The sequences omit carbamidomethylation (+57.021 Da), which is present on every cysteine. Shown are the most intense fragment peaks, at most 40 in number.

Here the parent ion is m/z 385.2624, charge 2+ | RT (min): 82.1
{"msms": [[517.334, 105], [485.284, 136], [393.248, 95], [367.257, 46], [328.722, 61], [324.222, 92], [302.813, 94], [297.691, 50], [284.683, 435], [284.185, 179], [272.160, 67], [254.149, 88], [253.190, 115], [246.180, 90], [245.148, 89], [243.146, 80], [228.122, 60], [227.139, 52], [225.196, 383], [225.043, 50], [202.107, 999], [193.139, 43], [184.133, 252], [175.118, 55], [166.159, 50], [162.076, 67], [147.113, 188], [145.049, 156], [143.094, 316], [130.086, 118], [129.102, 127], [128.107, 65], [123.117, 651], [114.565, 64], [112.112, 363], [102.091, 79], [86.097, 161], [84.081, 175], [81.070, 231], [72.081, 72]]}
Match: [Delta:H(2)C(2)]-LLASLVK 90%
Modifications: an acetaldehyde adduct on the N-terminus; Theoretical neutral mass: 768.5109 Da; Precursor mass error: -0.9 ppm; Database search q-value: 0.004; Protein match: Transcription intermediary factor 1-beta (Trim28, Q62318); Protein positions: 256-262; Organism: Mus musculus; Measured neutral mass: 768.510 Da
Peak labels: 72.081 is V immonium, 84.081 is K-NH3 immonium, 86.097 is L/I immonium, 112.112 is a1, 129.102 is y1-H2O, 130.086 is y1-NH3, 147.113 is y1, 225.196 is a2, 246.180 is y2, 253.190 is b2, 254.149 is int(LAS-H2O), 272.160 is int(LAS), 324.222 is b3, 393.248 is b4-H2O, 517.334 is y5

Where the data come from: The sample under study is from Mus musculus. Digested with trypsin. Fragmentation method: HCD.